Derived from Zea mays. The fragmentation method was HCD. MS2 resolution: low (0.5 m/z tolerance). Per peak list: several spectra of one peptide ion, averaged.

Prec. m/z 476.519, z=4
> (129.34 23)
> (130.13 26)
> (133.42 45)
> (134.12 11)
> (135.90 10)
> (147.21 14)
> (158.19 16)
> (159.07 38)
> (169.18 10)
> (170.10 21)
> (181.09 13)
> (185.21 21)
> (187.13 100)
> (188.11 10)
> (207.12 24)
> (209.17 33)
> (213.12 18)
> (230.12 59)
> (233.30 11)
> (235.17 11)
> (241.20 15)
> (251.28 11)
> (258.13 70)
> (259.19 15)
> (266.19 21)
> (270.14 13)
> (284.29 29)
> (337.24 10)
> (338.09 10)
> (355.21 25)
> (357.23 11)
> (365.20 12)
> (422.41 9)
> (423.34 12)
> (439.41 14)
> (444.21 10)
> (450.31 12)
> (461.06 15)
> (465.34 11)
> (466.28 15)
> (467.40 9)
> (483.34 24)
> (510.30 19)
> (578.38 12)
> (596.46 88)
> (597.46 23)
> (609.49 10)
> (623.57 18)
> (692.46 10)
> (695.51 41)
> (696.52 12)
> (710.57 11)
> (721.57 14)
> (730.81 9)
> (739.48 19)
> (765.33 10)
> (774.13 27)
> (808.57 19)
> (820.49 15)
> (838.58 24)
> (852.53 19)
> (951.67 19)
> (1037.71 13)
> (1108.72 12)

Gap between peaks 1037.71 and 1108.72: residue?
Difference 71.01, in line with alanine (A) (residue mass 71.04).

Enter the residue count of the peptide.
17 residues in total.

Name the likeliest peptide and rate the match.
AWVSTLHATQLVLQAHK
Conf.: confident, 98%

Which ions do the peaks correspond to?
y1 +K	147.21
y2 +H	284.29
y3 +A	355.21
y4 +Q	483.34
y5 +L	596.46
y6 +V	695.51
y7 +L	808.57
y9 +TQ	1037.71
y10 +A	1108.72
y11(2+) +H	623.57
y13(2+) +TL	730.81
y14(2+) +S	774.13
b2 +AW	258.13
b3 +V	357.23
b4 +S	444.21
y1-17	130.13
y2-18	266.19
y3-18	337.24
y4-18	465.34
y4-17	466.28
y5-18	578.38
a2	230.12
imm W	159.07
y5 M+1	597.46
y6 M+1	696.52

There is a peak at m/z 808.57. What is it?
The identity of the m/z 808.57 peak is y7: the last 7 residues (LVLQAHK), charge 1+.

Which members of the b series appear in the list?
b2, b3 and b4.

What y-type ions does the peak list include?
y1, y2, y3, y4, y5, y6, y7, y9, y10, y11, y13 and y14.